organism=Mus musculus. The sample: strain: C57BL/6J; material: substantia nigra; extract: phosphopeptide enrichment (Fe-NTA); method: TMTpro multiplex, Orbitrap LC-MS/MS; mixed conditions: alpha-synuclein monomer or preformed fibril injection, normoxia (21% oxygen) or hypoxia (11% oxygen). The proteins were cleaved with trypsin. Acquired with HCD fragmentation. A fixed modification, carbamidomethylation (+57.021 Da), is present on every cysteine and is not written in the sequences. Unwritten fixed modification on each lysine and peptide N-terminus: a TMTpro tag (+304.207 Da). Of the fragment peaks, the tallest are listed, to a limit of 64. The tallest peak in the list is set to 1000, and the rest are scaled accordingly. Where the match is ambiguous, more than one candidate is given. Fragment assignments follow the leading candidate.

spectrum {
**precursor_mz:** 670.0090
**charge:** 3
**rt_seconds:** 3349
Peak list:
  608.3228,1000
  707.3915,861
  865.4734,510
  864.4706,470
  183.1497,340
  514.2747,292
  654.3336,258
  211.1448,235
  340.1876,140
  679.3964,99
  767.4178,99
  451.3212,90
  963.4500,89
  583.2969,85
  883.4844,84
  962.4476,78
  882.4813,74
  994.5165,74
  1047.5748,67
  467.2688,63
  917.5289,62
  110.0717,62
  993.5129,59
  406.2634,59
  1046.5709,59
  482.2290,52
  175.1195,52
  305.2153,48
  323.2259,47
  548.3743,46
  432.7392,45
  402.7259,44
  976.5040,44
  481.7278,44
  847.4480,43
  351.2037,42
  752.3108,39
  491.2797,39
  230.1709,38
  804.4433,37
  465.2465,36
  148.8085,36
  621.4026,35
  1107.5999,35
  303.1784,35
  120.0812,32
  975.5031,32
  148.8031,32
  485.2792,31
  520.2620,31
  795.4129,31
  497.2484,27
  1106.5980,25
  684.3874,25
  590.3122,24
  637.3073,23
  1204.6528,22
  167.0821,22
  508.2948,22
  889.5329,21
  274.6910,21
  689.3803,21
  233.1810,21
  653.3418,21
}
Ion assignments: y1 (175.1195) | internal PL-CO (183.1497) | internal PL (211.1448) | y2 (303.1784) | tag ion (305.2153) | internal PLE (340.1876) | b1 (406.2634) | y8-H3PO4 2+ (432.7392) | y8 2+ (481.7278) | y8 2+ iso1 (482.2290) | y4-NH3 (497.2484) | y4 (514.2747) | y5-H3PO4 (583.2969) | b3-H2O (590.3122) | b3 (608.3228) | y6-H3PO4 (654.3336) | a4 (679.3964) | b4-H2O (689.3803) | b4 (707.3915) | y6 (752.3108) | y7-H3PO4 (767.4178) | b5 (804.4433) | y8-H3PO4 (864.4706) | y8-H3PO4 iso1 (865.4734) | a6 (889.5329) | b6 (917.5289) | y8 (962.4476) | y8 iso1 (963.4500) | y9-H3PO4 (993.5129) | y9-H3PO4 iso1 (994.5165) | b7 (1046.5709) | b7 iso1 (1047.5748) | y10-H3PO4 (1106.5980) | y10-H3PO4 iso1 (1107.5999)
Candidates, best first:
  TSDVPLEPLAS[Phospho]PNQR: 99%
Mods: phosphorylation on S11
Calculated monoisotopic mass: 2006.9999 Da
Mass error: +2.6 ppm
Backbone bonds with an ion: 10 of 14
Protein: Family with sequence similarity 171, member A1 (Fam171a1, A2ATK9)
Location: 839-853
Residues the ladder does not order: S2-D3, P8-L9, A10-S11, P12-N13